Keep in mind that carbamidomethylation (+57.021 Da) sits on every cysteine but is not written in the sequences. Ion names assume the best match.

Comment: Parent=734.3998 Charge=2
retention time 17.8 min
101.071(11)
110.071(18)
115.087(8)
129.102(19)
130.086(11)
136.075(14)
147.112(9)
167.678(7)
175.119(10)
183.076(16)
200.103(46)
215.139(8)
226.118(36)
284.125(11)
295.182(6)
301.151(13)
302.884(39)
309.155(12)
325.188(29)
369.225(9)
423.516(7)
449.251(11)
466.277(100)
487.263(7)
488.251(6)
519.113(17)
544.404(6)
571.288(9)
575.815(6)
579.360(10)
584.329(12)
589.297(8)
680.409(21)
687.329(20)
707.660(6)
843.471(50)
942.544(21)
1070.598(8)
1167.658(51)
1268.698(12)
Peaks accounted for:
y1 +R: 175.119
y3 +PP: 369.225
y4 +P: 466.277
y5 +I: 579.360
y6 +T: 680.409
y7 +Y: 843.471
y8 +V: 942.544
y9 +Q: 1070.598
y10 +P: 1167.658
y10++: 584.329
y11 +T: 1268.698
b2 +AQ: 200.103
b3 +T: 301.151
y4-NH3: 449.251
y10-NH3++: 575.815
b2-NH3: 183.076
b3-NH3: 284.125
internal TI: 215.139
internal PQ: 226.118
internal PQV: 325.188
internal PQVY: 488.251
internal PQVYT: 589.297
immonium Q: 101.071
immonium Y: 136.075
Proposed sequence: AQTPQVYTIPPPR [99%]
Chemical formula: C67H106N18O19
Intensity explained: 72%
Backbone bonds with an ion: 10 of 12

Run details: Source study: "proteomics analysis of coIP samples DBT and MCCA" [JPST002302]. The biological material was derived from Mus musculus. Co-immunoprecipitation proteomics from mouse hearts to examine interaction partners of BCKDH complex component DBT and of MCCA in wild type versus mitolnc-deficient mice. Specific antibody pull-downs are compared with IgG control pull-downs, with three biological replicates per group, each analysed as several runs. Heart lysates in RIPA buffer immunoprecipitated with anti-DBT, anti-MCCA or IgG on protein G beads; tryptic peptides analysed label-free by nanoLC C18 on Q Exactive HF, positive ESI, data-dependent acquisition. The sample: treatment: IgG control pull-down. Cleaved with trypsin. Acquired with HCD fragmentation.